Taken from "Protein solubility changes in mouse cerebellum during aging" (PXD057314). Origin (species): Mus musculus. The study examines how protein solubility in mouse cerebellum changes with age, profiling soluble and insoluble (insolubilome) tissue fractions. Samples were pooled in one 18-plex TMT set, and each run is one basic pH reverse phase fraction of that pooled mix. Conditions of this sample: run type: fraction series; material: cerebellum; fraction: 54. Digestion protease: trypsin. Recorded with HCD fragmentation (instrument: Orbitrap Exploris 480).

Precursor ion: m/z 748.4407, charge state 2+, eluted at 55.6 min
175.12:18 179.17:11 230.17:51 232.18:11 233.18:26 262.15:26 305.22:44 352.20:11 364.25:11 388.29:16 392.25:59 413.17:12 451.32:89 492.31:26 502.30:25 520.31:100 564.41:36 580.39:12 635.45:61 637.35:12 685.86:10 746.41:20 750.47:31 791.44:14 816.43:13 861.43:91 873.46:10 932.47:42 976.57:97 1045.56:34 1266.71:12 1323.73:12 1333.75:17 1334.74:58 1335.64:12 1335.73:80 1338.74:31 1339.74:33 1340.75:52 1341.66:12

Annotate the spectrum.
305.22 is whole tag; 364.25 is a1+; 392.25 is b1+; 413.17 is int PEDA; 451.32 is y1+; 492.31 is a2+; 502.30 is b2-H2O+; 520.31 is b2+; 564.41 is y2+; 635.45 is y3+; 746.41 is b4+; 750.47 is y4+; 861.43 is b5+; 932.47 is b6+; 976.57 is y6+; 1045.56 is b7+

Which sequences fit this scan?
[+304.2071]-SQPEDALK[+304.2071] (0.99)

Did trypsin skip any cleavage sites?
Missed sites: 0.

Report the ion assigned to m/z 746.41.
Ion: b4+. m/z: 746.41. Corresponds to the first 4 residues (SQPE), charge 1+.

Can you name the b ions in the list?
b1, b2, b4, b5, b6 and b7.